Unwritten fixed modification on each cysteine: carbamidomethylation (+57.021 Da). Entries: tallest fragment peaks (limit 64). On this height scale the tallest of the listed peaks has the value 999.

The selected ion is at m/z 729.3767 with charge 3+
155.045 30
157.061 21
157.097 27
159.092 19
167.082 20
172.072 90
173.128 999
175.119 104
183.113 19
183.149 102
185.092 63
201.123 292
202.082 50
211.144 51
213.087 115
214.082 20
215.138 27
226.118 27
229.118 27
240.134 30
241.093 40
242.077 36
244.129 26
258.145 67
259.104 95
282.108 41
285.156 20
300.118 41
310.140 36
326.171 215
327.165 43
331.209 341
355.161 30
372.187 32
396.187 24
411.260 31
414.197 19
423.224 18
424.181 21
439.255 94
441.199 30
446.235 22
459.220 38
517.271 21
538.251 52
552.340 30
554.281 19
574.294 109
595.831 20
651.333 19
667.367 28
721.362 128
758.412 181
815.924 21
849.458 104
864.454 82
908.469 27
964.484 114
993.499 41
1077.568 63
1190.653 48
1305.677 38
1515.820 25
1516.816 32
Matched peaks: {"y1 +R": 175.119, "y3 +GV": 331.209, "y4 +D": 446.235, "y5 +A": 517.271, "y6 +G": 574.294, "y7 +F": 721.362, "y8 +K": 849.458, "y9 +D": 964.484, "y10 +I": 1077.568, "y11 +L": 1190.653, "y11 2+": 595.831, "y12 +D": 1305.677, "y14 +PL": 1515.820, "y14 2+": 758.412, "y15 2+ +D": 815.924, "y16 2+ +P": 864.454, "y19 2+ +GNS": 993.499, "b2 +SL": 201.123, "b3 +G": 258.145, "b4 +N": 372.187, "b5 +S": 459.220, "b2-H2O": 183.113, "b3-H2O": 240.134, "b4-NH3": 355.161, "a2": 173.128, "internal GV": 157.097, "internal SP-H2O": 167.082, "internal GN": 172.072, "internal PL-CO": 183.149, "internal SP": 185.092, "internal NS": 202.082, "internal PL": 211.144, "internal PD": 213.087, "internal LD": 229.118, "internal GNS-H2O": 241.093, "internal DK": 244.129, "internal GNS": 259.104, "internal SPD-H2O": 282.108, "internal LGN": 285.156, "internal SPD": 300.118, "internal PDP": 310.140, "internal DPL": 326.171, "internal PDPL": 423.224, "internal PLDL": 439.255, "internal DPLD": 441.199, "internal PDPLD": 538.251, "internal PLDLI": 552.340, "internal PDPLDL": 651.333, "internal PLDLID": 667.367, "y14 isotope": 1516.816}
Interpretation: SLGNSPDPLDLIDKFGADGVR
Match confidence: low
Alternatives: SLGNSPDPIDLIDKFGADGVR [low]
Observed mass: 2185.108 Da

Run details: Peptides were generated by digestion with trypsin. Run on Q Exactive, fragmented with HCD.